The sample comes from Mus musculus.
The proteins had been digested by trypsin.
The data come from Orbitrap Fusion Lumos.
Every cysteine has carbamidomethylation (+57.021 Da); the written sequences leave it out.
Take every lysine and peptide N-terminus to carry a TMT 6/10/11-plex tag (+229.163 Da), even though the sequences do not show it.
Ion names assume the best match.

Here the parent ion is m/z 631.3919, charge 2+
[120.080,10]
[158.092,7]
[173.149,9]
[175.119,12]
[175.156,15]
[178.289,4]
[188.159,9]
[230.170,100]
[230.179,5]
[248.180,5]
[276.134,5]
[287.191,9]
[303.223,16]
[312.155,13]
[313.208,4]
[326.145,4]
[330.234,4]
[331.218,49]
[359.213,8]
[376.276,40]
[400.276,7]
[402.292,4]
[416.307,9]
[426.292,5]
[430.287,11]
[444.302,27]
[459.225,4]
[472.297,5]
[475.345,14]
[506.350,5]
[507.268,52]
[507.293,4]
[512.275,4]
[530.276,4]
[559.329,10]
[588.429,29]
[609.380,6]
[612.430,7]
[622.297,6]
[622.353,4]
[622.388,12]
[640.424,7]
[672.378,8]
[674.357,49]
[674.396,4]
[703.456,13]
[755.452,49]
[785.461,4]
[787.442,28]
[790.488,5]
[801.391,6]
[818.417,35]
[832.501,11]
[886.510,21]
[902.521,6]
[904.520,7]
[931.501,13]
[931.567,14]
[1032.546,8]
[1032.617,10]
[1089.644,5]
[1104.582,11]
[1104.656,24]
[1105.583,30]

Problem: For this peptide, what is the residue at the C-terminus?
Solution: It is lysine (K).

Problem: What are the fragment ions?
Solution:
376.276 y1 +K
475.345 y2 +V
588.429 y3 +L
703.456 y4 +D
832.501 y5 +E
931.567 y6 +V
331.218 b1 +T
430.287 b2 +V
559.329 b3 +E
674.357 b4 +D
787.442 b5 +L
886.510 b6 +V
303.223 a1
402.292 a2
622.388 parent-H2O++
230.170 intact tag

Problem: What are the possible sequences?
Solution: TVEDLVK
Est. probability: 0.99

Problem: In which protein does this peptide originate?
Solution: DNA polymerase epsilon catalytic subunit A (Pole, Q9WVF7), residues 159 to 165 (shared; other genes: 1).